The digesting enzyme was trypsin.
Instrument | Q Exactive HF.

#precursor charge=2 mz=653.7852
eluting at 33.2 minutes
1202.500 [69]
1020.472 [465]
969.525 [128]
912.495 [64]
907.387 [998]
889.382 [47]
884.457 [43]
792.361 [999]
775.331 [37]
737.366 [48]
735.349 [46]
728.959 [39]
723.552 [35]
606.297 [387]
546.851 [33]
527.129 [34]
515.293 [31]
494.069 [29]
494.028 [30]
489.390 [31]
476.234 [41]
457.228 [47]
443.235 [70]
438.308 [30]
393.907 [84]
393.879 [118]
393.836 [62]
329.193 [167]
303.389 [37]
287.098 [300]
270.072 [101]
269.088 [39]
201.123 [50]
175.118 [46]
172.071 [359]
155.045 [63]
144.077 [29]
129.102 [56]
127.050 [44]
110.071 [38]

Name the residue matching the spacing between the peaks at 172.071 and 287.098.
The peaks are 115.027 apart, matching aspartate (D) with residue mass 115.027.

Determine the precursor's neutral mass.
1305.556 Da, i.e. (m/z − 1.00728) × 2.

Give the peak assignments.
175.12 [y1 +R]; 329.19 [y3 +GP]; 443.24 [y4 +N]; 606.30 [y5 +Y]; 792.36 [y7 +GE]; 907.39 [y8 +D]; 1020.47 [y9 +L]; 172.07 [b2 +NG]; 287.10 [b3 +D]; 775.33 [y7-NH3]; 889.38 [y8-H2O]; 155.05 [b2-NH3]; 269.09 [b3-H2O]; 270.07 [b3-NH3]; 144.08 [a2]

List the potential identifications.
NGDLDGEYNGPR 0.99

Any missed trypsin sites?
Zero.

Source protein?
Probable protein disulfide-isomerase ER-60 (P38658), residues 100 to 111; the same sequence is also encoded elsewhere (other genes: 1).

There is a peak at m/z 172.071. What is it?
For m/z 172.071, the assignment is b2: the first 2 residues (NG), charge 1+.

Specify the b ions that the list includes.
b2 and b3.